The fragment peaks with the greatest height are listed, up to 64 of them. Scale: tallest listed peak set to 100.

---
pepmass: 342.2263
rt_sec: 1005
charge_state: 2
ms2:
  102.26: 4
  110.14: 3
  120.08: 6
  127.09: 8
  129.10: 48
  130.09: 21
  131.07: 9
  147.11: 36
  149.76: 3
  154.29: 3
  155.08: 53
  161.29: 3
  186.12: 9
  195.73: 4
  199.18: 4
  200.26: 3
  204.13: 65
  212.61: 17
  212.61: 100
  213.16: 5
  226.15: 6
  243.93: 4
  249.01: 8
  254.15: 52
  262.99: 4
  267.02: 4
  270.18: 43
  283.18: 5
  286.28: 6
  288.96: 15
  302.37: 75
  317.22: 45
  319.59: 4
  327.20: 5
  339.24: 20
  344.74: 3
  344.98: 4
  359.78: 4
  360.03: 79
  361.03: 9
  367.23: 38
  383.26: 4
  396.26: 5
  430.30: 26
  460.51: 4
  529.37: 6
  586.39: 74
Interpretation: PGVIIGK (prob. 99%)
Mods: none | Elemental formula: C32H58N8O8 | Error: +0.4 ppm | Intensity explained: 58% | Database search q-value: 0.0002 | Observed mass: 682.438 Da
Peaks accounted for:
127.09 a2
129.10 y1-H2O
130.09 y1-NH3
147.11 y1
155.08 b2
186.12 y2-H2O
204.13 y2
213.16 int(VI)
226.15 a3
254.15 b3
270.18 int(GVI)
317.22 y3
339.24 a4
367.23 b4
383.26 int(GVII)
430.30 y4
529.37 y5
586.39 y6

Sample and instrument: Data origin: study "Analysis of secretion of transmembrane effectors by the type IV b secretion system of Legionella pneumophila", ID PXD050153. Sample source (organism): Legionella pneumophila. Enzyme: trypsin. Fragmentation was carried out by HCD, with Q Exactive as the instrument.